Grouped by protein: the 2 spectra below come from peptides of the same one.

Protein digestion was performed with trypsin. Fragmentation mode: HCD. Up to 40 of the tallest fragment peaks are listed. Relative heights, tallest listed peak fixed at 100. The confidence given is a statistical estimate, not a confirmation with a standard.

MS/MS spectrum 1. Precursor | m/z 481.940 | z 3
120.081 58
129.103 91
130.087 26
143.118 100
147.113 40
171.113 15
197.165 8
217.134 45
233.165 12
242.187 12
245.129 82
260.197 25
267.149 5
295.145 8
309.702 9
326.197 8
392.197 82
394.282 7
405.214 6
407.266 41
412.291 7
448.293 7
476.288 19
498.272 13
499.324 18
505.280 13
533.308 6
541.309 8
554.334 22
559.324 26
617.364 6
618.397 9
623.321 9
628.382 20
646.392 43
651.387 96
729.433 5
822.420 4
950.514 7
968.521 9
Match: GIKLSFM(+15.99)PFFLK (confidence 0.99)
Annotation: 147.113 (y1) | 260.197 (y2) | 407.266 (y3) | 554.334 (y4) | 651.387 (y5) | 326.197 (y5^2+) | 171.113 (b2) | 412.291 (b4) | 499.324 (b5) | 646.392 (b6) | 129.103 (y1-18) | 130.087 (y1-17) | 242.187 (y2-18) | 968.521 (y8-64) | 394.282 (b4-18) | 628.382 (b6-18) | 729.433 (b7-64) | 143.118 (a2) | 618.397 (a6) | 217.134 (internal-PF-28) | 245.129 (internal-PF) | 267.149 (internal-FF-28) | 295.145 (internal-FF) | 392.197 (internal-PFF) | 476.288 (internal-KLSF) | 505.280 (internal-PFFL) | 120.081 (F immonium)

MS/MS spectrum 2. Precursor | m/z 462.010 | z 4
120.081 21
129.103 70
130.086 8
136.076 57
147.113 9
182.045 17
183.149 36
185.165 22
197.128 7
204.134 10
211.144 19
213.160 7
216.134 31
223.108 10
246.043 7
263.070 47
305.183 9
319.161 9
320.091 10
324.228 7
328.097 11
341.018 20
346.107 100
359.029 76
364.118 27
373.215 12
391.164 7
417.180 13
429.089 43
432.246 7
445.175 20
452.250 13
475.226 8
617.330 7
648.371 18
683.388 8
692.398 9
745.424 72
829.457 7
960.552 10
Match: DM(+15.99)TVPILVSKPPVFTGK (confidence 0.99)
Annotation: 147.113 (y1) | 204.134 (y2) | 305.183 (y3) | 452.250 (y4) | 648.371 (y6) | 745.424 (y7) | 373.215 (y7^2+) | 960.552 (y9) | 263.070 (b2) | 364.118 (b3) | 129.103 (y1-18) | 130.086 (y1-17) | 346.107 (b3-18) | 445.175 (b4-18) | 183.149 (internal-PI-28) | 185.165 (internal-LV-28) | 197.128 (internal-VP) | 211.144 (internal-PI) | 213.160 (internal-LV) | 216.134 (internal-SK) | 324.228 (internal-PIL) | 120.081 (F immonium)

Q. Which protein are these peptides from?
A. Lipoamide acyltransferase component of branched-chain alpha-keto acid dehydrogenase complex, mitochondrial (DBT, P11182, Homo sapiens).

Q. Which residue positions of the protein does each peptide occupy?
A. DMTVPILVSKPPVFTGK (234-250), GIKLSFMPFFLK (302-313).

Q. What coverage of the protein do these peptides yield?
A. 29 of 482 residues, which is 6%.